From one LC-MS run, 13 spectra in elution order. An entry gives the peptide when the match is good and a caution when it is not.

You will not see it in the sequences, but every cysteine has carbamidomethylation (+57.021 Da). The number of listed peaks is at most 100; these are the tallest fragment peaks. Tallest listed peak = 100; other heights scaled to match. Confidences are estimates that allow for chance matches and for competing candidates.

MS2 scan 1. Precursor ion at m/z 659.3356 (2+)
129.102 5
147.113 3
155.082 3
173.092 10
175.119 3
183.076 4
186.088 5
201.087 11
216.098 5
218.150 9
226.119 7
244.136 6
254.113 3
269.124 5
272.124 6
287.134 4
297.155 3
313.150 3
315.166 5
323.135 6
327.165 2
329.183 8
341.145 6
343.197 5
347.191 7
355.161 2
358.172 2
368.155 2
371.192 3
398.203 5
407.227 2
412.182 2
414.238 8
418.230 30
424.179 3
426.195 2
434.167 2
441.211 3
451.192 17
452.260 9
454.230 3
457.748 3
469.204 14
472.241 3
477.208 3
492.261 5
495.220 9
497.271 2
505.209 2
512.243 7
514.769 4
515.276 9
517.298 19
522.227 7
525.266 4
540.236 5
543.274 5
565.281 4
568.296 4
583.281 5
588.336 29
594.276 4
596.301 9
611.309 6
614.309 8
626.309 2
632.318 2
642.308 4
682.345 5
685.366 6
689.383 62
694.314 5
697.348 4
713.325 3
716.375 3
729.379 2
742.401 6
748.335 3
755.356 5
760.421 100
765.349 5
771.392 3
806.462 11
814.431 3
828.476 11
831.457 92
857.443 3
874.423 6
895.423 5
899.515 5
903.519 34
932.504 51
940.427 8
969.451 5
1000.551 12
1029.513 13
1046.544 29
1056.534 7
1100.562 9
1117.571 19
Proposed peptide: EAANTAATAVAEAK
Assignment confidence: 99%
Other contenders: none close
Elemental formula: C54H92N16O22 | Precursor neutral mass: 1316.657 Da | Stretches of unproven order: E1-A2
Fragment annotation:
147.113 y1
218.150 y2
347.191 y3
418.230 y4
517.298 y5
588.336 y6
689.383 y7
760.421 y8
831.457 y9
932.504 y10
1046.544 y11
201.087 b2
272.124 b3
129.102 y1-H2O
329.183 y3-H2O
814.431 y9-NH3
407.227 y9-H2O^2
457.748 y10-H2O^2
1029.513 y11-NH3
514.769 y11-H2O^2
1100.562 y12-NH3
183.076 b2-H2O
254.113 b3-H2O
368.155 b4-H2O
469.204 b5-H2O
540.236 b6-H2O
173.092 a2
186.088 internal AN
216.098 internal NT
269.124 internal ANT-H2O
287.134 internal ANT
315.166 internal AATA
343.197 internal ATAV
358.172 internal AANT
371.192 internal AVAE

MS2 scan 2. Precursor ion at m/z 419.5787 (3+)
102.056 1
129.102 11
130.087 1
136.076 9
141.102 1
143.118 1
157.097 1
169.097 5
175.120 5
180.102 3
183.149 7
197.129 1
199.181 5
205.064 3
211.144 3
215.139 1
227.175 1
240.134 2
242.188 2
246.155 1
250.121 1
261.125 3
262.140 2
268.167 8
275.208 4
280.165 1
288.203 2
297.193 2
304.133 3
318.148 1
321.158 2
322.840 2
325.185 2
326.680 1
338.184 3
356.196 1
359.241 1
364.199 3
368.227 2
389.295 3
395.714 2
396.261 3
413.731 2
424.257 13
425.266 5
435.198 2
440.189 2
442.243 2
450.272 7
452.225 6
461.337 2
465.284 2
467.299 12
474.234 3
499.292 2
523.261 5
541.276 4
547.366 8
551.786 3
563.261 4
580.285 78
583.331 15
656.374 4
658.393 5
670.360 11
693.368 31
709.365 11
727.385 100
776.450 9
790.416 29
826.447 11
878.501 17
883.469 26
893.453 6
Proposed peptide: AERQLVRDIR isolated at M+1
Assignment confidence: 15%
Other contenders: ERVGVEGRLNK (prob. 15%); something else (prob. 70%)
Another sequence also explains some of the peaks.
Precursor neutral mass: 1255.714 Da (M+1 peak)
Fragment annotation, taking the likeliest candidate:
175.120 y1
288.203 y2
280.165 y4^2
658.393 y5
450.272 y7^2
102.056 imm. E
Probably co-isolated: LLM(ox)GVGSGTHIR, 3+, precursor 419.56. Ions: b2 227.175, y5 583.331, y6 670.360, y7 727.385, y8 826.447, y9 883.469

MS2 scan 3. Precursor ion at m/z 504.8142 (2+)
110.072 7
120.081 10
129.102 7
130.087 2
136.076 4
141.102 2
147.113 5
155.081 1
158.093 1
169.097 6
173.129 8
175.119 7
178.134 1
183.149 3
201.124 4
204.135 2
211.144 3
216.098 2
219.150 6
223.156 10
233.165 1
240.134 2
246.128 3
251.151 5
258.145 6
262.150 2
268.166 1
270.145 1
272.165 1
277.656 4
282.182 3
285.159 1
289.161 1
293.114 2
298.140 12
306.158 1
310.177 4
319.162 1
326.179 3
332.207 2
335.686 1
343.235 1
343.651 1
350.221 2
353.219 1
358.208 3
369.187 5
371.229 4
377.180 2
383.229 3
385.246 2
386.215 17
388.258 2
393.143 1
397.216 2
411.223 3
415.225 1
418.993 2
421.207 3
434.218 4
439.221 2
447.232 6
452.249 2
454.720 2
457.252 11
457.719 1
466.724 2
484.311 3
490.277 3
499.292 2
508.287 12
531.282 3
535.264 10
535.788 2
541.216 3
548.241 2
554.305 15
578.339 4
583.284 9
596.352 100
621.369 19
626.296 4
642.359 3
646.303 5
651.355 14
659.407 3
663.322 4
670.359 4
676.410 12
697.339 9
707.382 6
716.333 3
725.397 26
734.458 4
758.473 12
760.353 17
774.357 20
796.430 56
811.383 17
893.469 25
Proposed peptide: HIVSALLQK
Assignment confidence: 90%
Other contenders: none close
Elemental formula: C46H81N13O12 | Precursor neutral mass: 1007.614 Da | Stretches of unproven order: H1-I2, S4-A5
Fragment annotation:
147.113 y1
388.258 y3
659.407 y6
758.473 y7
251.151 b2
350.221 b3
508.287 b5
621.369 b6
734.458 b7
129.102 y1-H2O
130.087 y1-NH3
258.145 y2-NH3
371.229 y3-NH3
484.311 y4-NH3
332.207 b3-H2O
490.277 b5-H2O
223.156 a2
110.072 imm. H
Probably co-isolated: LPAEPIPGGR, 2+, precursor 503.79. Ions: y1 175.119, b2 211.144, b3 282.182, y3 289.161, y4 386.215, b4 411.223, y6 596.352, y7 725.397, y8 796.430

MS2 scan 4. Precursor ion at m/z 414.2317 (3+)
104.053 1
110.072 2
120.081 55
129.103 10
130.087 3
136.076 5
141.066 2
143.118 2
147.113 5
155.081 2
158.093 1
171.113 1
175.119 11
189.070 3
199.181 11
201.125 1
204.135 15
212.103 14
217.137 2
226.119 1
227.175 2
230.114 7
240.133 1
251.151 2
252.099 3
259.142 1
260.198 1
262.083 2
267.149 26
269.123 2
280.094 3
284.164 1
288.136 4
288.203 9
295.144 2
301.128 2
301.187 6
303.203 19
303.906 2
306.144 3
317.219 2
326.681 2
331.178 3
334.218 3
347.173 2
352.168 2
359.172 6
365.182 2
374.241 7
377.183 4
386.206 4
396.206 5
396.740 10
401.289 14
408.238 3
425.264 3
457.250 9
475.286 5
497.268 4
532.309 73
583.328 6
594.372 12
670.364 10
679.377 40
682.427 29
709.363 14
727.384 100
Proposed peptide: LLMGVGSGTHIR
Assignment confidence: 99%
Other contenders: none close
Elemental formula: C53H93N17O15S | Precursor neutral mass: 1239.673 Da | Stretches of unproven order: M3-V5, G8-T9
Fragment annotation:
175.119 y1
288.203 y2
425.264 y3
583.328 y5
670.364 y6
727.384 y7
227.175 b2
158.093 y1-NH3
408.238 y3-NH3
326.681 y6-H2O^2
199.181 a2
288.136 internal MGV
104.053 imm. M
110.072 imm. H

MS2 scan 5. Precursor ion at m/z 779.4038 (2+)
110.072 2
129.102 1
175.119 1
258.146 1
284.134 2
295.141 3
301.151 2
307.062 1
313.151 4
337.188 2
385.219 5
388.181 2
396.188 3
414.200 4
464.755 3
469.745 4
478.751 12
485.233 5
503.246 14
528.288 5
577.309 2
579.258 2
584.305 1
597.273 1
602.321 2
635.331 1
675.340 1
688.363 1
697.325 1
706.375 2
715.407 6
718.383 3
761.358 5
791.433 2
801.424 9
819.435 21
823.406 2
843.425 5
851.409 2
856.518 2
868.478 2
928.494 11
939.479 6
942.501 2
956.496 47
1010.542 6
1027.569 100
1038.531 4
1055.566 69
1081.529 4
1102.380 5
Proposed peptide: RLDGYLTHVPSQTA
Assignment confidence: 90%
Other contenders: none close
Elemental formula: C68H108N20O22 | Precursor neutral mass: 1556.793 Da | Stretches of unproven order: R1-D3, G4-L6, P10-A14
Fragment annotation:
503.246 y5
602.321 y6
385.219 b3
718.383 b6
819.435 b7
956.496 b8
478.751 b8^2
1055.566 b9
528.288 b9^2
301.151 y3-H2O
388.181 y4-H2O
485.233 y5-H2O
584.305 y6-H2O
801.424 b7-H2O
939.479 b8-NH3
469.745 b8-H2O^2
1038.531 b9-NH3
1027.569 a9
295.141 internal PSQ-H2O
313.151 internal PSQ
414.200 internal PSQT
110.072 imm. H

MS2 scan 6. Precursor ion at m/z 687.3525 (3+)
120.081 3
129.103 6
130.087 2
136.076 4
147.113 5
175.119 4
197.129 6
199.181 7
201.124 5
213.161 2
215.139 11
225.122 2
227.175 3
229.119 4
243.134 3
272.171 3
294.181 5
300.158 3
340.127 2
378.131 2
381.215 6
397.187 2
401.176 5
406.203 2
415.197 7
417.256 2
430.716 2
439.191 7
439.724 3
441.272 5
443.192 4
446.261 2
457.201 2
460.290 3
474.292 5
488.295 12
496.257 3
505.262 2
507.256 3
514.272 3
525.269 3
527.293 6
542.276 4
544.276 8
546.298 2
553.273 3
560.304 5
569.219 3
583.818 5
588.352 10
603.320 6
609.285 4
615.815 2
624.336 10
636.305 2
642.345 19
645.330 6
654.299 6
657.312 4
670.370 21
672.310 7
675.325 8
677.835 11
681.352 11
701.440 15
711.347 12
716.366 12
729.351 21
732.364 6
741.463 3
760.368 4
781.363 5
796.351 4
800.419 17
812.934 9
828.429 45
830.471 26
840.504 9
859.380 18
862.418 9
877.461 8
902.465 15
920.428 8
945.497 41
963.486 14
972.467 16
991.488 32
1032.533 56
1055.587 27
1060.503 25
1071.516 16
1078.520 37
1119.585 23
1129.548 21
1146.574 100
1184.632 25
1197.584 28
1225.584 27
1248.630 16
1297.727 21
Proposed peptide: EIEGGNVLESQGM(ox)LVANRK
Assignment confidence: 90%
Other contenders: none close
Elemental formula: C85H146N26O31S | Precursor neutral mass: 2059.036 Da | Stretches of unproven order: E1-I2, E3-V7, S10-L14, N17-R18
Fragment annotation:
147.113 y1
417.256 y3
488.295 y4
294.181 y5^2
1119.585 y10
560.304 y10^2
1248.630 y11
681.352 y12^2
243.134 b2
129.103 y1-H2O
130.087 y1-NH3
830.471 y7-NH3
840.504 y8-CH4SO
1055.587 y10-CH4SO
1184.632 y11-CH4SO
615.815 y11-H2O^2
1297.727 y12-CH4SO
225.122 b2-H2O
215.139 a2

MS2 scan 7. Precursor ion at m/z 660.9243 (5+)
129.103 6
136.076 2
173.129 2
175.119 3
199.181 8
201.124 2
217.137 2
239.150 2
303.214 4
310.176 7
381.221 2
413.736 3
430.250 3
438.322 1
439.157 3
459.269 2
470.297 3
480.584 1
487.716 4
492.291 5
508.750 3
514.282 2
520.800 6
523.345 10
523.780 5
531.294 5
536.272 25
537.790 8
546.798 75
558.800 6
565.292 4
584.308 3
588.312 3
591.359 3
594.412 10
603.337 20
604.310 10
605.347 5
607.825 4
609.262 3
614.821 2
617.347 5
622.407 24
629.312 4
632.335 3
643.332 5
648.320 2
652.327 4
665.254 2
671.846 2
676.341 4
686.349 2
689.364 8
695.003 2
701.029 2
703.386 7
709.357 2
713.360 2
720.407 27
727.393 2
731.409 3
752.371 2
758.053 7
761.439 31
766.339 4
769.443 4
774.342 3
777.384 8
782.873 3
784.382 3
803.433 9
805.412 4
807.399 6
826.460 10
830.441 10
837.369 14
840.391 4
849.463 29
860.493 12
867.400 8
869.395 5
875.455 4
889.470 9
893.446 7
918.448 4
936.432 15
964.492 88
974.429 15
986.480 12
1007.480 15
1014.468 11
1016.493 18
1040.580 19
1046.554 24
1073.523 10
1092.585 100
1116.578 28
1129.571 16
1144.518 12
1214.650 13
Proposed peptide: VRPIGVM(ox)GM(ox)LDQGEGDDKLIAVHADDPEYK
Assignment confidence: 90%
Other contenders: none close
Elemental formula: C141H226N38O49S2 | Precursor neutral mass: 3299.585 Da | Stretches of unproven order: V1-G5, M9-Q12, G13-E14, G15-D16, D17-L19, A21-V22, P27-E28, Y29-K30
Fragment annotation:
310.176 y2
536.272 y4
766.339 y6
837.369 y7
974.429 y8
487.716 y8^2
1144.518 y10
629.312 y11^2
807.399 y14^2
893.446 y16^2
986.480 y18^2
523.345 b5
622.407 b6
769.443 b7
826.460 b8
413.736 b8^2
129.103 y1-H2O
239.150 b2-NH3
594.412 a6
136.076 imm. Y

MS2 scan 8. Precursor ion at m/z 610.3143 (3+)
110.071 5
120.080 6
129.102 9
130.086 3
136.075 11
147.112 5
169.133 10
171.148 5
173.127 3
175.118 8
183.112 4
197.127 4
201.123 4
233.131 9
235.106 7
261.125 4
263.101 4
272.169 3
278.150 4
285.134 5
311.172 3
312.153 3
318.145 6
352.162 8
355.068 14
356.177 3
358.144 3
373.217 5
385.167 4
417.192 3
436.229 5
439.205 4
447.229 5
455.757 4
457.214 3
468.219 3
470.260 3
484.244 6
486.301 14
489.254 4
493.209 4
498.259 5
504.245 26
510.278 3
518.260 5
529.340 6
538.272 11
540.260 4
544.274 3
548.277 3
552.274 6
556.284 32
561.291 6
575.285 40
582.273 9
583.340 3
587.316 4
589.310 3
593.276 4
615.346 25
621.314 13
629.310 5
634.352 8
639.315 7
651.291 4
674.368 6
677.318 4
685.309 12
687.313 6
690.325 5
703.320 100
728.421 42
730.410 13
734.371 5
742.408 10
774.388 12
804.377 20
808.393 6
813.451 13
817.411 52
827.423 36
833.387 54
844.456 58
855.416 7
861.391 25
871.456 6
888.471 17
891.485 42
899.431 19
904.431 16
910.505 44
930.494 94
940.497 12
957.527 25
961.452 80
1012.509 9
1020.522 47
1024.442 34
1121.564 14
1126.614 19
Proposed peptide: HFATVM(ox)PVLLEGAANSR
Assignment confidence: 99%
Other contenders: none close
Elemental formula: C80H129N23O24S | Precursor neutral mass: 1827.921 Da | Stretches of unproven order: H1-F2, A3-T4, P7-V8, L10-E11, A14-S16
Fragment annotation:
175.118 y1
447.229 y4
518.260 y5
575.285 y6
817.411 y8
930.494 y9
1126.614 y11
285.134 b2
457.214 b4
556.284 b5
703.320 b6
352.162 b6^2
899.431 b8
1012.509 b9
439.205 b4-H2O
538.272 b5-H2O
685.309 b6-H2O
110.071 imm. H
120.080 imm. F

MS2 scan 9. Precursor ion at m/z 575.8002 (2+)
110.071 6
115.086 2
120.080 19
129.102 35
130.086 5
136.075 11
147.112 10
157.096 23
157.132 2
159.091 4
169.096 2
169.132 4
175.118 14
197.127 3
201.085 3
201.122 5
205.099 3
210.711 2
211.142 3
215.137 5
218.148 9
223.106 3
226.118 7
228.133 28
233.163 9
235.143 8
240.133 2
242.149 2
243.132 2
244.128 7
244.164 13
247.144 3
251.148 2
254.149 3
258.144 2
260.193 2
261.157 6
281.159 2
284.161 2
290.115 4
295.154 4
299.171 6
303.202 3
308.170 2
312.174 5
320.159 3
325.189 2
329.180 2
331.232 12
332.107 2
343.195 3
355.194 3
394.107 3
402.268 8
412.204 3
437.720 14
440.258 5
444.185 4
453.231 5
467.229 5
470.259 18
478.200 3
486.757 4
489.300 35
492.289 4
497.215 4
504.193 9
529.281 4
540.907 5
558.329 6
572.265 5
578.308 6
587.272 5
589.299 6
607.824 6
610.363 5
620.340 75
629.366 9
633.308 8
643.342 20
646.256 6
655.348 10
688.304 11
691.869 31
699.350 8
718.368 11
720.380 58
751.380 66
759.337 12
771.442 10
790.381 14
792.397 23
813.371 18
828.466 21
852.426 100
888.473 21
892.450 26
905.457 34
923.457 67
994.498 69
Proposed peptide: GVAATMMSALAK
Assignment confidence: 99%
Other contenders: none close
Elemental formula: C48H87N13O15S2 | Precursor neutral mass: 1149.586 Da | Stretches of unproven order: G1-V2
Fragment annotation:
147.112 y1
218.148 y2
331.232 y3
402.268 y4
489.300 y5
620.340 y6
751.380 y7
852.426 y8
923.457 y9
994.498 y10
157.096 b2
228.133 b3
299.171 b4
130.086 y1-NH3
201.122 y2-NH3
905.457 y9-H2O
453.231 y9-H2O^2
281.159 b4-H2O
129.102 a2
226.118 internal AAT-H2O
242.149 internal VAA
244.128 internal AAT
290.115 internal MSA
343.195 internal VAAT

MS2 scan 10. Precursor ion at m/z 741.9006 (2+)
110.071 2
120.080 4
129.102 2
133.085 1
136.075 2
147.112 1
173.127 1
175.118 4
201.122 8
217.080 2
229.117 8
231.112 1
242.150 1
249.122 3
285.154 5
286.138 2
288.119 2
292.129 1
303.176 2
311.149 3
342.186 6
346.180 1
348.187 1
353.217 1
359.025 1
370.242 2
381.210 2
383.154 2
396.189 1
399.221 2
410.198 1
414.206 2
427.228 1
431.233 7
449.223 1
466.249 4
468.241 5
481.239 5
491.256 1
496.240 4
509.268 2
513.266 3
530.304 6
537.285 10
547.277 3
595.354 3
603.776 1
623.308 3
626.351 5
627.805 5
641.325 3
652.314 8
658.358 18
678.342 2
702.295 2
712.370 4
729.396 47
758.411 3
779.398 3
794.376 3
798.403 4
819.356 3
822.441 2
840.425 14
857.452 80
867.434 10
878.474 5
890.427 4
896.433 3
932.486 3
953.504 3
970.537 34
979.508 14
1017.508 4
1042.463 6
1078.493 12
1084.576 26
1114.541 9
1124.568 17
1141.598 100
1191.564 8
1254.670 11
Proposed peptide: DLLGNIQAQVQQR
Assignment confidence: 99%
Other contenders: none close
Elemental formula: C62H107N21O21 | Precursor neutral mass: 1481.787 Da | Stretches of unproven order: D1-L2
Fragment annotation:
175.118 y1
303.176 y2
431.233 y3
530.304 y4
658.358 y5
729.396 y6
857.452 y7
970.537 y8
1084.576 y9
1141.598 y10
1254.670 y11
229.117 b2
399.221 b4
513.266 b5
626.351 b6
953.504 b9
414.206 y3-NH3
641.325 y5-NH3
712.370 y6-NH3
840.425 y7-NH3
1124.568 y10-NH3
381.210 b4-H2O
496.240 b5-NH3
201.122 a2
242.150 internal IQ
285.154 internal LGN
427.228 internal NIQA

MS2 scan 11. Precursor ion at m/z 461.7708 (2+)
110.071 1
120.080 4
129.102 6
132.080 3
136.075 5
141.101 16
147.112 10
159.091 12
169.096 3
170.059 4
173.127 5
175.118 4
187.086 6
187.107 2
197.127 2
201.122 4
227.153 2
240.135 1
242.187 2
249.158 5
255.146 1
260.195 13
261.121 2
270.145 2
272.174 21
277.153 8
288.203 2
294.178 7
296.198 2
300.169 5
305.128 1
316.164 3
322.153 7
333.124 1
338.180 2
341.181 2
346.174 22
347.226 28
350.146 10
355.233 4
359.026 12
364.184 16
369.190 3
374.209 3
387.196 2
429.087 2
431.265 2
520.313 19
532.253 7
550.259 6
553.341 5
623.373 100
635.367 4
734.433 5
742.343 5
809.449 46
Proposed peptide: LWYLSIK
Assignment confidence: 95%
Other contenders: none close
Elemental formula: C47H71N9O10 | Precursor neutral mass: 921.527 Da | Stretches of unproven order: Y3-L4
Fragment annotation:
147.112 y1
260.195 y2
347.226 y3
623.373 y5
809.449 y6
300.169 b2
129.102 y1-H2O
242.187 y2-H2O
272.174 a2
173.127 internal LS-CO
201.122 internal LS
249.158 internal YL-CO
277.153 internal YL
322.153 internal WY-CO
346.174 internal YLS-H2O
350.146 internal WY
364.184 internal YLS
550.259 internal WYLS
136.075 imm. Y
159.091 imm. W

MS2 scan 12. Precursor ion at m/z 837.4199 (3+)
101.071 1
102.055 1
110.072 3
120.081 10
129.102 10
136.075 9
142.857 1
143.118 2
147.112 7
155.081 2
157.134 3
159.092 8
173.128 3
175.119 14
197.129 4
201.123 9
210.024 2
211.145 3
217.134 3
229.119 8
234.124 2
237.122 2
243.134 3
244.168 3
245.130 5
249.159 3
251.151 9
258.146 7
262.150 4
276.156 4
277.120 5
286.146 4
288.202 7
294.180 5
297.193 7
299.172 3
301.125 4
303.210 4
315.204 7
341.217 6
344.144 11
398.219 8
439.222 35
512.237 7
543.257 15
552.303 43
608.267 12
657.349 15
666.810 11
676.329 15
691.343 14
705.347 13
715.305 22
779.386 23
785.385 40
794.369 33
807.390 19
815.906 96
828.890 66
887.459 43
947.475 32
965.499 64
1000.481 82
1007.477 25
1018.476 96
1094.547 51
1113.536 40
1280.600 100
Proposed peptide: LDDPAKYQSIVDAEWNIIYEK
Assignment confidence: 99%
Other contenders: none close
Elemental formula: C115H172N26O37 | Precursor neutral mass: 2509.238 Da | Stretches of unproven order: L1-D2, P4-A5, K6-S9, I10-V11, D12-A13, W15-I17
Fragment annotation:
147.112 y1
276.156 y2
439.222 y3
552.303 y4
965.499 y7
1094.547 y8
1280.600 y10
229.119 b2
344.144 b3
512.237 b5
1018.476 b9
129.102 y1-H2O
258.146 y2-H2O
785.385 b7-H2O
1000.481 b9-H2O
1113.536 b10-H2O
201.123 a2
297.193 internal PAK
341.217 internal NII
543.257 internal EWNI
101.071 imm. Q
102.055 imm. E
136.075 imm. Y
159.092 imm. W

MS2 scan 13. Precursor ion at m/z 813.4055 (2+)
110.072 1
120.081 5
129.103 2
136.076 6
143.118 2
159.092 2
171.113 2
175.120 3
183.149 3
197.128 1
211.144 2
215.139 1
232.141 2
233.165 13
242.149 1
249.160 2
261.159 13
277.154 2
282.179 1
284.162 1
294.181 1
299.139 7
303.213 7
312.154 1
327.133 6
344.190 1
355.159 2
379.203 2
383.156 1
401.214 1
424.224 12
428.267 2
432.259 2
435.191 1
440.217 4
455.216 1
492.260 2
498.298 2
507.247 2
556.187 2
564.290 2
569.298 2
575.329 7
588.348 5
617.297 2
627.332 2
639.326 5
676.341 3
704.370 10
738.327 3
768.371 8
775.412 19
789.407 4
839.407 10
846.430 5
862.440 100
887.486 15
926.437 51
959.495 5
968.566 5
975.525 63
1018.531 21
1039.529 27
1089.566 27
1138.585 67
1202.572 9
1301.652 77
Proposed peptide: FIYYLSAEFLM(ox)GR
Assignment confidence: 99%
Other contenders: none close
Elemental formula: C78H112N16O20S | Precursor neutral mass: 1624.796 Da | Stretches of unproven order: F1-I2, L10-M11
Fragment annotation:
175.120 y1
232.141 y2
492.260 y4
639.326 y5
768.371 y6
839.407 y7
926.437 y8
1039.529 y9
1202.572 y10
261.159 b2
424.224 b3
575.329 y5-CH4SO
704.370 y6-CH4SO
775.412 y7-CH4SO
862.440 y8-CH4SO
455.216 y8-NH3^2
975.525 y9-CH4SO
1138.585 y10-CH4SO
1301.652 y11-CH4SO
233.165 a2
440.217 internal IYY
120.081 imm. F
136.076 imm. Y

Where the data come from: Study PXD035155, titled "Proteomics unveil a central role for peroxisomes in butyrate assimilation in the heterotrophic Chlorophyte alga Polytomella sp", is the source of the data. Taxon: Polytomella sp. SAG 198.80. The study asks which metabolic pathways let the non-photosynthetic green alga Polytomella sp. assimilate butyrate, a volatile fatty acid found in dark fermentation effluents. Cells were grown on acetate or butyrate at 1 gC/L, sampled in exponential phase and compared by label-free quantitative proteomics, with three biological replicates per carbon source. Conditions of this sample: strain: SAG 198.80; material: cells; medium: HAP medium with acetate (1 gC/L); time: exponential growth phase. Proteins were digested with trypsin. Spectra were acquired on Q Exactive HF.